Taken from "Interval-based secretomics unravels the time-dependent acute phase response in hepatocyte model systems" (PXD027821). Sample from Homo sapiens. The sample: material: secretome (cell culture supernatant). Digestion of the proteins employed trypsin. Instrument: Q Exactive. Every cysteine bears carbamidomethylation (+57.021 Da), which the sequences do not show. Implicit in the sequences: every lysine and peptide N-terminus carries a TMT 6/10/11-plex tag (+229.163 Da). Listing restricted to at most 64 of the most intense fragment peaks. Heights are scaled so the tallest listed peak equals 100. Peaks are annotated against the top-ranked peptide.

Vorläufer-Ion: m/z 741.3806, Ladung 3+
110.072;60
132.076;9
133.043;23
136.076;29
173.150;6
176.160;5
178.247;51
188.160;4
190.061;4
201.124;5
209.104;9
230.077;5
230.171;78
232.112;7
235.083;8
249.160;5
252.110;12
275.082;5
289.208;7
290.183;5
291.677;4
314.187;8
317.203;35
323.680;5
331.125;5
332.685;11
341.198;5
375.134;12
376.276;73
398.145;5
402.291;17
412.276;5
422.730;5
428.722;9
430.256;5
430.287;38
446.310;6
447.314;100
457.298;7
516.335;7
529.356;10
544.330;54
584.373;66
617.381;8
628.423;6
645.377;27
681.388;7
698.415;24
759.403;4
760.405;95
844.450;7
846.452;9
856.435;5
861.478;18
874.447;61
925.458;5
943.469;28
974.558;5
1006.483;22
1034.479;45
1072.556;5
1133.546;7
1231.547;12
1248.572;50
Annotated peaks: 376.276 = y1 +K | 447.314 = y2 +A | 584.373 = y3 +H | 698.415 = y4 +N | 861.478 = y5 +Y | 974.558 = y6 +I | 317.203 = b1 +S | 430.287 = b2 +I | 544.330 = b3 +N | 645.377 = b4 +T | 760.405 = b5 +D | 874.447 = b6 +N | 1034.479 = b7 +C | 1133.546 = b8 +V | 1248.572 = b9 +D | 681.388 = y4-17 | 341.198 = y4-17(2+) | 844.450 = y5-17 | 422.730 = y5-17(2+) | 1072.556 = y7-17 | 412.276 = b2-18 | 856.435 = b6-18 | 1231.547 = b9-17 | 289.208 = a1 | 402.291 = a2 | 516.335 = a3 | 617.381 = a4 | 846.452 = a6 | 1006.483 = a7 | 209.104 = internal HA | 230.077 = internal DN | 252.110 = internal NH | 275.082 = internal NC | 331.125 = internal NTD | 375.134 = internal CVD | 110.072 = immonium H | 133.043 = immonium C(cam) | 136.076 = immonium Y | 230.171 = cleaved tag
Sequence: SINTDNCVDIYNHAK (99%)
Modifications: only the fixed ones
Chemical formula: C89[13C]8H154N24[15N]2O31S
Monoisotopic mass: 2221.1203 Da
Precursor error: -0.2 ppm
Explained intensity: 83%
Protein: Ankyrin repeat- and BTB/POZ domain-containing protein 3 (ABTB3, A6QL63)
Organism: Homo sapiens